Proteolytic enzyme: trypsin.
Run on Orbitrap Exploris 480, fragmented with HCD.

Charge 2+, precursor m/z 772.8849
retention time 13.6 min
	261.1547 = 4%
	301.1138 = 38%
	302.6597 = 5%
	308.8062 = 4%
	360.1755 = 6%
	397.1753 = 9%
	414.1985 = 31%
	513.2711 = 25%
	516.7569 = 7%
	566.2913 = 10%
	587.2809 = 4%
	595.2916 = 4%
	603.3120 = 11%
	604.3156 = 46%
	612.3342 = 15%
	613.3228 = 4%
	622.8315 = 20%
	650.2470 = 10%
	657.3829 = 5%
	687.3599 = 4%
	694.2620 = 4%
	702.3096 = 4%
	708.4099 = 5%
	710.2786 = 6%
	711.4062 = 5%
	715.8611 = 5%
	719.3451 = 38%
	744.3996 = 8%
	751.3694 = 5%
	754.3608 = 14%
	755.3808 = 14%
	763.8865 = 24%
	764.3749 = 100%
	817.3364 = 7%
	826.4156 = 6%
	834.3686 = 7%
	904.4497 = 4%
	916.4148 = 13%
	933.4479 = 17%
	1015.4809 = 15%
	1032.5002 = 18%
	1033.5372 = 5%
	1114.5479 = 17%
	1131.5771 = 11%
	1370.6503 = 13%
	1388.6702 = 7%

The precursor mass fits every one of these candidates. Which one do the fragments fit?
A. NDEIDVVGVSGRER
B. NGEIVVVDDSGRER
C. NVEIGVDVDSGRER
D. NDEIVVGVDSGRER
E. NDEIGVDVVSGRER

Option B, NGEIVVVDDSGRER.

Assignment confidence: 99%
Peaks accounted for:
604.3156  y5
719.3451  y6
834.3686  y7
933.4479  y8
1032.5002  y9
516.7569  y9^2
1131.5771  y10
566.2913  y10^2
622.8315  y11^2
687.3599  y12^2
715.8611  y13^2
301.1138  b3
414.1985  b4
513.2711  b5
612.3342  b6
711.4062  b7
1370.6503  b13
587.2809  y5-17
702.3096  y6-17
817.3364  y7-17
916.4148  y8-17
1015.4809  y9-17
1114.5479  y10-17
397.1753  b4-17
763.8865  precursor-18^2
764.3749  precursor-17^2